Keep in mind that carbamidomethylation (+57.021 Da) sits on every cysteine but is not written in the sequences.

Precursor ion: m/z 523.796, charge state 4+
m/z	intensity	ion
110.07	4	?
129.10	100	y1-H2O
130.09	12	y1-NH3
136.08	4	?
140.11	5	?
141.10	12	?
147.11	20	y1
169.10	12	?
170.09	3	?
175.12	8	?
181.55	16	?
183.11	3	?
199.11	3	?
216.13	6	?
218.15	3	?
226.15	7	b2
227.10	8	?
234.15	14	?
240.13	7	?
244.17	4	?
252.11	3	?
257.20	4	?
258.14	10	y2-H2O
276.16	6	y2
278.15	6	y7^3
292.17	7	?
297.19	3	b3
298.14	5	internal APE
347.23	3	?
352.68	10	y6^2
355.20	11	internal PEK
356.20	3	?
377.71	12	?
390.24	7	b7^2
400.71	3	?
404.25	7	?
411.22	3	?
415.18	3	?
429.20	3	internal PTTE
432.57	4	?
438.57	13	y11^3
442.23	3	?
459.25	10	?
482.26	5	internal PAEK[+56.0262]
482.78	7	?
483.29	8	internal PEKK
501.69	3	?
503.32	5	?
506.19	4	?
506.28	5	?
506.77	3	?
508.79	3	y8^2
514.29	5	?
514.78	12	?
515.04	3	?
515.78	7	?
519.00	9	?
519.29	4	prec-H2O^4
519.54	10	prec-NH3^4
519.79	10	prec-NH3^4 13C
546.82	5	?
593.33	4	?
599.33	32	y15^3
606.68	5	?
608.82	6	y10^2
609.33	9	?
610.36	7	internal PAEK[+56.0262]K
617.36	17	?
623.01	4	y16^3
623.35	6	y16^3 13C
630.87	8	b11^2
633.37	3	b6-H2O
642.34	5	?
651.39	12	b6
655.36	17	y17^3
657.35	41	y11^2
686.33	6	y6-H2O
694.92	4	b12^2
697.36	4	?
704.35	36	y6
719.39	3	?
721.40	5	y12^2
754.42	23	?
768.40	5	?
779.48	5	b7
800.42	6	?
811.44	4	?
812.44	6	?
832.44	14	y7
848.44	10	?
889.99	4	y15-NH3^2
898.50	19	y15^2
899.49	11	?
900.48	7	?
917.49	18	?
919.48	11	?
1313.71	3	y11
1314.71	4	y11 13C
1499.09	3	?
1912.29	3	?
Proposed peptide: KPAPEKKPAEK[+56.0262]KPTTEEK
Est. probability: 0.90
Other candidates: none close
Formula: C93H158N24O30; Intensity explained: 55%; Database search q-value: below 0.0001; From protein: Large ribosomal subunit protein uL4 (RPL4, P36578)

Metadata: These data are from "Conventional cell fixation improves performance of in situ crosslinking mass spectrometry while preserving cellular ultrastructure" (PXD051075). Species in the dataset: Escherichia coli and Homo sapiens. Live, formaldehyde-fixed or fixed+permeabilized A549 cells labeled with 1 mM NHS ester for 30 min, Tris-quenched, formaldehyde reversed by boiling, SP3 cleanup, trypsin digest, C18 ZipTip; nanoLC C18 50 cm, Orbitrap Eclipse DDA stepped HCD. The sample: strain: A549; material: cells; treatment: no fixation; dose: 1 mM labeling reagent; time: 30 min labeling; medium: Ham's F-12K with 10% FBS. The proteins had been digested by trypsin. Note that the data were acquired on Orbitrap Eclipse with HCD fragmentation.